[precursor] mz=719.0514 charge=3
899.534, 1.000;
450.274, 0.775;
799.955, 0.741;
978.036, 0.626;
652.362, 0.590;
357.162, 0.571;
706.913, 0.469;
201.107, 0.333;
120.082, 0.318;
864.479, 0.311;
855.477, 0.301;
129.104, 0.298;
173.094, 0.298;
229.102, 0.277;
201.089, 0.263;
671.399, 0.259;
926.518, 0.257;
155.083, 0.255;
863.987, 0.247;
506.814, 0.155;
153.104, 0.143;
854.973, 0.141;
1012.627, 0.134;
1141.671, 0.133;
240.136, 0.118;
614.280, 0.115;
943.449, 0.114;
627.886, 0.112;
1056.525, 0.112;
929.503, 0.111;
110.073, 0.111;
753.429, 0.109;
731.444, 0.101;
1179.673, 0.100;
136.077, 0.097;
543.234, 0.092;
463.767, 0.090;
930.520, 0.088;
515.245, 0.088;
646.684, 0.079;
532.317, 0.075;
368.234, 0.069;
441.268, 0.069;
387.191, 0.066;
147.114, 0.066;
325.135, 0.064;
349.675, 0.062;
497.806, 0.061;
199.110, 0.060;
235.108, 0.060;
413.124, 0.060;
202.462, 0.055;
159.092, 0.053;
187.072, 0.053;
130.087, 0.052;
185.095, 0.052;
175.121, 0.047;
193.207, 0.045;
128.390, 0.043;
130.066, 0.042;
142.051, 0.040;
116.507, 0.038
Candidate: AEPMQWASLELPAAKKQEK
ID confidence: 0.99
Other contenders: none in contention
Modifications: none
Formula: C96H155N25O29S
Monoisotopic mass: 2154.1143 Da
Error: +8.4 ppm
Bond coverage: 13 of 18
Protein: Cysteine and histidine-rich domain-containing protein 1 (CHORDC1, Q9UHD1)
Organism: Homo sapiens
Labelled peaks: 147.114 y_1; 532.317 y_4; 731.444 y_6; 899.534 y_8; 450.274 y_8 2+; 1012.627 y_9; 506.814 y_9 2+; 1141.671 y_10; 627.886 y_11 2+; 671.399 y_12 2+; 706.913 y_13 2+; 799.955 y_14 2+; 863.987 y_15 2+; 929.503 y_16 2+; 978.036 y_17 2+; 652.362 y_17 3+; 201.089 b_2; 129.104 y_1-H2O; 130.087 y_1-NH3; 130.066 y_2-NH3 2+; 387.191 y_3-NH3; 441.268 y_8-H2O 2+; 497.806 y_9-H2O 2+; 854.973 y_15-H2O 2+; 855.477 y_15-NH3 2+; 173.094 a_2; 201.107 internal PM-CO; 229.102 internal PM; 240.136 internal PAA; 357.162 internal PMQ; 368.234 internal PAAK; 614.280 internal PMQWA; 159.092 imm(W)

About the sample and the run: The sample comes from Homo sapiens. The protease here was trypsin. Acquired with HCD fragmentation.